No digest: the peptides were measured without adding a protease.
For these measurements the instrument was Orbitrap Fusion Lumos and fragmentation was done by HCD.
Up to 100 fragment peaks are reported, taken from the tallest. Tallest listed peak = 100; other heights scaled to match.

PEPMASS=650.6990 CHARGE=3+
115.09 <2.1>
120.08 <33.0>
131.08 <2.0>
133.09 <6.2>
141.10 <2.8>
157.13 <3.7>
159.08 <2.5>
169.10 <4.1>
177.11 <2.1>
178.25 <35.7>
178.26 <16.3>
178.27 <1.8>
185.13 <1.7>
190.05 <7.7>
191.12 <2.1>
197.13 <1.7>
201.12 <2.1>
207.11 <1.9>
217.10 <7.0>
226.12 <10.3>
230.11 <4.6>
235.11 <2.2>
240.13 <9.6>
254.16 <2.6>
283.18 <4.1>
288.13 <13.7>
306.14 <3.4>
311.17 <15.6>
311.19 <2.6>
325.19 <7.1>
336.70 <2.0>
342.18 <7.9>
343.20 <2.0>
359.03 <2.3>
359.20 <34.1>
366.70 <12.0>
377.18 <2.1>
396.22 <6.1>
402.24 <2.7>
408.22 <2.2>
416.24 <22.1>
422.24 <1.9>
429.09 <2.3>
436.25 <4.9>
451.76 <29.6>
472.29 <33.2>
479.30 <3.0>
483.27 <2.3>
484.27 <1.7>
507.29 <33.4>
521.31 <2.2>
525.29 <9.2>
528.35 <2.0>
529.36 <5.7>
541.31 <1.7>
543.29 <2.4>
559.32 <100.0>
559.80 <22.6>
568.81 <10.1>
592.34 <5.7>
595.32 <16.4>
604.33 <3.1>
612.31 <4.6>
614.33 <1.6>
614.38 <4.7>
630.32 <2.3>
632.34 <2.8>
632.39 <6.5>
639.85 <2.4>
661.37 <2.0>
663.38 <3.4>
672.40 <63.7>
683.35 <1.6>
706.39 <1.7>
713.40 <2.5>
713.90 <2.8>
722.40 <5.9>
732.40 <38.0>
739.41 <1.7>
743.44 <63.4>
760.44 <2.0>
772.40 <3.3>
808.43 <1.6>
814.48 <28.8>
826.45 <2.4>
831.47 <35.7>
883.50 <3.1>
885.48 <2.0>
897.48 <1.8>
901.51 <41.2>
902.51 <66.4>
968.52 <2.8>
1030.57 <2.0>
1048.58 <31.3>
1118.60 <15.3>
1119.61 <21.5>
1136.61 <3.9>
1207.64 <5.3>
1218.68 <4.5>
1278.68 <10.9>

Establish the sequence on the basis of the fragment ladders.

Precursor at m/z 650.6990 and 3+, hence neutral mass 1949.075 Da.

Take water plus a proton (19.018) as the start and read the y series from the C-terminus:
y(n) 359.20: +340.18 = a stretch of undetermined residues
y(n) 472.29: +113.09 = L/I
y(n) 559.32: +87.03 = S
y(n) 672.40: +113.08 = L/I
y(n) 743.44: +71.04 = A
y(n) 814.48: +71.04 = A
y(n) 901.51: +87.03 = S
y(n) 1048.58: +147.07 = F
y(n) 1119.61: +71.03 = A
y(n) 1218.68: +99.07 = V
From the last y ion up to MH+: 731.40 = a stretch of undetermined residues

The b series goes from the N-terminus, and its starting value is a proton (1.007):
b2 169.10: +168.09 = a mass that would fit A + P
b3 240.13: +71.03 = A
b4 311.17: +71.04 = A
b5 408.22: +97.05 = P
b6 507.29: +99.07 = V
b8 732.40: +225.11 = a mass that would fit P + Q
b9 831.47: +99.07 = V
b10 902.51: +71.04 = A
b12 1136.61: +234.10 = a mass that would fit A + Y, or F + S, or H + P
b13 1207.64: +71.03 = A
b14 1278.68: +71.04 = A

From these steps alone: [gap 168.09]AAPV[gap 225.11]VAFSAALSL[gap 340.18]. L stands for leucine or isoleucine, which have the same mass.

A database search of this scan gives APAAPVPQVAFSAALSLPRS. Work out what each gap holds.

168.09 Da is AP, whose residues add up to 168.090.
225.11 Da is PQ, whose residues add up to 225.111.
340.18 Da is PRS, whose residues add up to 340.186.
The whole peptide comes to 1949.073 Da, against 1949.075 measured.

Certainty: very strong, 98%
Fragment ions: 120.08 imm(F); 131.08 int SA-CO; 141.10 a2; 157.13 int AL-CO; 159.08 int SA; 169.10 b2; 185.13 int AL; 197.13 int PV; 201.12 int LS; 207.11 int FS-CO; 217.10 int FS-H2O; 226.12 int PQ; 230.11 int SAA; 235.11 int FS; 240.13 b3; 254.16 int PR; 283.18 a4; 288.13 int AFS-H2O; 306.14 int AFS; 311.17 b4; 325.19 int VPQ; 336.70 y6(2+); 342.18 y3-NH3; 343.20 int SAAL; 359.20 y3; 377.18 int AFSA; 396.22 int PQVA; 408.22 b5; 422.24 int PVPQ; 436.25 int PAAPV; 472.29 y4; 479.30 a6; 507.29 b6; 521.31 int PVPQV; 541.31 y5-H2O; 543.29 int PQVAF; 559.32 y5; 592.34 int PVPQVA; 630.32 int PQVAFS; 672.40 y6; 713.40 y14-H2O(2+); 713.90 y14-H2O(2+) isotope; 722.40 y14(2+); 732.40 b8; 743.44 y7; 814.48 y8; 831.47 b9; 883.50 y9-H2O; 885.48 b10-NH3; 901.51 y9; 902.51 b10; 1030.57 y10-H2O; 1048.58 y10; 1118.60 b12-H2O; 1119.61 y11; 1136.61 b12; 1207.64 b13; 1218.68 y12; 1278.68 b14